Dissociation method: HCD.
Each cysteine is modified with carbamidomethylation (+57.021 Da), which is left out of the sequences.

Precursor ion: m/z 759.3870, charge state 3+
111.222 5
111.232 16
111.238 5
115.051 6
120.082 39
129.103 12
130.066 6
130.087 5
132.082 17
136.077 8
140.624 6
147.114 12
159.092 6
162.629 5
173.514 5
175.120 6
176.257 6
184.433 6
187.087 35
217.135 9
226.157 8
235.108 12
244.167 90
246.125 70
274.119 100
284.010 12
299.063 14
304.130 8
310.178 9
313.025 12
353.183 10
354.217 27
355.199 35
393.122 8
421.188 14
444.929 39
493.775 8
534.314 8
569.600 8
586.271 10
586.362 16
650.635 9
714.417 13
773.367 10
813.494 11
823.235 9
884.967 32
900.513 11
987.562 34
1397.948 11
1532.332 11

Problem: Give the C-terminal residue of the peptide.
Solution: K, that is, lysine.

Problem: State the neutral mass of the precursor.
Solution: Subtract 1.00728 from the m/z and multiply the result by 3: 2275.139 Da.

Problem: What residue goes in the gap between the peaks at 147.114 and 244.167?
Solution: Difference 97.053, in line with proline (P) (residue mass 97.053).

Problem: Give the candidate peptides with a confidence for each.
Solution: SWFSPPASPFGQSSVQTIQPK [almost certain, 99%]

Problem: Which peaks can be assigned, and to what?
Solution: 274.119 = b2, 244.167 = y2, 246.125 = a2, 120.082 = imm F, 355.199 = y3-NH3, 987.562 = y9, 884.967 = y17++, 354.217 = y3-H2O, 586.362 = y5, 421.188 = b3, 714.417 = y6, 129.103 = y1-H2O, 235.108 = int(FS), 147.114 = y1, 900.513 = y8, 813.494 = y7, 353.183 = int(SPPA), 773.367 = b7, 226.157 = y2-H2O, 159.092 = imm W, 130.087 = y1-NH3

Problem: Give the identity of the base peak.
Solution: m/z 274.119 is assigned as b2, that is, the first 2 residues (SW), charge 1+.

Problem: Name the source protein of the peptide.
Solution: Neurensin-2 (NRSN2, Q9GZP1), residues 181 to 201.

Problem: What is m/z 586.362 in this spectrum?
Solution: The peak at m/z 586.362 is the ion y5, which here means the last 5 residues (TIQPK), charge 1+.

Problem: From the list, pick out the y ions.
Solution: y1, y2, y5, y6, y7, y8, y9 and y17.